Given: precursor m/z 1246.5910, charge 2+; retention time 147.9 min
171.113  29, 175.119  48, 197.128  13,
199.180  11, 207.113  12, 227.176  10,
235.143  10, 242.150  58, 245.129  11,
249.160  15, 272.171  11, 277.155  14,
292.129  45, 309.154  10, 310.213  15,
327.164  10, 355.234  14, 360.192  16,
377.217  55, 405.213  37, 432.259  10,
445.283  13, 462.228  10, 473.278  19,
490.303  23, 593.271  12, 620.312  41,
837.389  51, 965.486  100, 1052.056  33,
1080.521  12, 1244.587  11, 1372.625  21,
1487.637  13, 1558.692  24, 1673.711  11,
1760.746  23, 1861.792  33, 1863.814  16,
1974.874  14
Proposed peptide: LGAYLLTSDADEYDKPFMTGER
Match confidence: very high
PTMs: none; Formula: C110H166N26O38S; Matched intensity: 70%; Bond coverage: 16 of 21; Neutral mass: 2491.167 Da; Termini: one end was not made by the enzyme; Residues whose order the peaks leave open: L1-G2, E12-Y13, P16-F17, T19-E21
Labelled peaks: b2 171.113; y1 175.119; LL-CO internal 199.180; LL internal 227.176; b3 242.150; PF internal 245.129; YL-CO internal 249.160; YL internal 277.155; GAY internal 292.129; a4 377.217; b4 405.213; y4 462.228; y5 593.271; y7 837.389; y8 965.486; y9 1080.521; y11 1372.625; y12 1487.637; y13 1558.692; y14 1673.711; y15 1760.746; y16 1861.792; y17 1974.874

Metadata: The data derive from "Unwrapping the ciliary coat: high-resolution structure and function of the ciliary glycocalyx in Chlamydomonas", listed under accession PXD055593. Sample: Chlamydomonas reinhardtii. Isolated cilia lysed in Tris/SDS buffer with sonication, 60 µg protein digested with trypsin and desalted; nano-LC on a 50 cm C18 column, Q Exactive HF, in-source collision-induced dissociation MS/MS for N-glycopeptide identification. Conditions of this sample: strain: M32; genotype: wild type; material: isolated cilia. Peptides were generated by digestion with trypsin. Spectra were acquired by HCD fragmentation; the instrument was Q Exactive HF.